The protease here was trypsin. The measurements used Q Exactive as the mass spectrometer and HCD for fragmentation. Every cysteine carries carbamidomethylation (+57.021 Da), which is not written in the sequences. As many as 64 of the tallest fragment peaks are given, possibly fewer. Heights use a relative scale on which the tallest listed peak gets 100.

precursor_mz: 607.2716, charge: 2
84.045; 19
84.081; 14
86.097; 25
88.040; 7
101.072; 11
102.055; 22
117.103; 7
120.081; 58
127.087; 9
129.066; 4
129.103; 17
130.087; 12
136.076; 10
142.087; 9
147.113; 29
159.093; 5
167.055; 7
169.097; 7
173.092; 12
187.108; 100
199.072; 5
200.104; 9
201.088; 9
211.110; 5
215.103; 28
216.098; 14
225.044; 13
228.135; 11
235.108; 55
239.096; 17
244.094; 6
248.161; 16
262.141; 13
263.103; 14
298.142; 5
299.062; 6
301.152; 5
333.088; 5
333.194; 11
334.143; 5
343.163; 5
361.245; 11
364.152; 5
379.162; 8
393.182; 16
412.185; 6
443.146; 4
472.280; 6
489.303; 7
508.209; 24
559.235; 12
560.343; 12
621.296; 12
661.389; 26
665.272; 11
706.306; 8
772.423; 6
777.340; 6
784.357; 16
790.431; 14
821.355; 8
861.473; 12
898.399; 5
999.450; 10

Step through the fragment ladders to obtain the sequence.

The precursor's neutral mass is 1212.529 Da, given m/z 607.2716 and charge 2+.

The y-ion series, read from the C-terminus, with a start of 19.018 (water plus a proton):
y1 147.113: +128.095 = K
y2 262.141: +115.028 = D
y3 393.182: +131.041 = M
y4 508.209: +115.027 = D
y5 621.296: +113.087 = L/I
y6 784.357: +163.061 = Y
y7 898.399: +114.042 = N
y8 999.450: +101.051 = T
From the last y ion to the whole peptide (MH+): 214.09 = a gap (could be D + V, in either order)

Sequence with mass gaps: (214.09 Da)TNYLDMDK. Each L may be isoleucine.

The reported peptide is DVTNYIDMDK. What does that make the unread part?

DV accounts for the 214.09 gap (calc. 214.095).
Whole peptide: calculated 1212.533 Da, measured 1212.529.

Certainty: 99%
Ion assignments: 147.11 y1 | 262.14 y2 | 393.18 y3 | 508.21 y4 | 621.30 y5 | 784.36 y6 | 898.40 y7 | 999.45 y8 | 215.10 b2 | 129.10 y1-H2O | 130.09 y1-NH3 | 298.14 b3-H2O | 412.19 b4-H2O | 88.04 a1 | 187.11 a2 | 379.16 int TNY | 84.08 immonium K-NH3 | 86.10 immonium L/I | 136.08 immonium Y